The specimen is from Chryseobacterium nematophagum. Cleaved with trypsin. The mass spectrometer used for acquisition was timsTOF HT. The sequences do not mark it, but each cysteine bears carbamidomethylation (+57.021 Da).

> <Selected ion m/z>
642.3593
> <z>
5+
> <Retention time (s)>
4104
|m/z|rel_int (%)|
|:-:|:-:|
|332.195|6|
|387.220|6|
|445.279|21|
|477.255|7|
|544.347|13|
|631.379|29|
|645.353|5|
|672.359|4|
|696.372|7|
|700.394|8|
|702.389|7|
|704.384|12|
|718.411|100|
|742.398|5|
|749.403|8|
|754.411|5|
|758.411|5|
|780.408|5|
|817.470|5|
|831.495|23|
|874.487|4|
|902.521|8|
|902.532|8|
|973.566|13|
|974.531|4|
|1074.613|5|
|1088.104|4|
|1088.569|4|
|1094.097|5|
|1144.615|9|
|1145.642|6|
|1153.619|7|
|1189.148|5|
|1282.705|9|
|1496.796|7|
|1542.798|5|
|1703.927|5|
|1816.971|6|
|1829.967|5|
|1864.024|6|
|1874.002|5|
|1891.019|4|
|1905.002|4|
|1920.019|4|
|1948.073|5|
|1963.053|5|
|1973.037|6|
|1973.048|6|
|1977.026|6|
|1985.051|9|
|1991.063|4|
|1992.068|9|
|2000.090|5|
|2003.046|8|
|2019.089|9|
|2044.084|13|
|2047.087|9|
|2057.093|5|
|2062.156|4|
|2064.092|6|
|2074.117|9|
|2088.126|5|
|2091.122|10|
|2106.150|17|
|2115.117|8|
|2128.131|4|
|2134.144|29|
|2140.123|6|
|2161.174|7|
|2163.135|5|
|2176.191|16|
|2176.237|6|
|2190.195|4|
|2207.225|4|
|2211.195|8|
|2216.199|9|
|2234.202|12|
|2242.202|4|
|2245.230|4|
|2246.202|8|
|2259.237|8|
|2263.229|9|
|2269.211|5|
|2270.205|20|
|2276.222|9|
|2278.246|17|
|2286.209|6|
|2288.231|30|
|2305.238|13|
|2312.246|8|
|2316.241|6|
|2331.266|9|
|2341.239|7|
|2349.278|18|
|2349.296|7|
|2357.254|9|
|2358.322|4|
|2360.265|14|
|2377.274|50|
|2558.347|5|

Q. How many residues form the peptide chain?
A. Its length is 31 residues.

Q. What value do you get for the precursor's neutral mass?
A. The calculation (m/z − 1.00728) × 5 returns 3206.760 Da.

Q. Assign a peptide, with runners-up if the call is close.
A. NKPHLNIGTIGHVDHGKTTLTAAISSVLANK - 99%

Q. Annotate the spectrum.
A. y7 (718.411), b23 (2377.274), b22-H2O (2288.231), y6 (631.379), b20 (2134.144), y8 (831.495), y4 (445.279), a23 (2349.278), a20 (2106.150), b23-NH3 (2360.265), y10 (973.566), y5 (544.347), b6 (704.384), y22-NH3 (2216.199), b22-H2O^2+ (1144.615), b12 (1282.705), y9 (902.532), b19-H2O (2003.046), y7-H2O (700.394), b4 (477.255), b14 (1496.796), b22^2+ (1153.619), b11 (1145.642), y3 (332.195), y23-H2O (2316.241), b23^2+ (1189.148), b7 (817.470), y11 (1074.613), b18 (1920.019), b8 (874.487)

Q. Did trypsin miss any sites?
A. 1 (after K17).

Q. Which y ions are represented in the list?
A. y3, y4, y5, y6, y7, y8, y9, y10 and y11.

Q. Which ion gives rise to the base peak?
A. Peak m/z 718.411 -> y7: the last 7 residues (SSVLANK), charge 1+.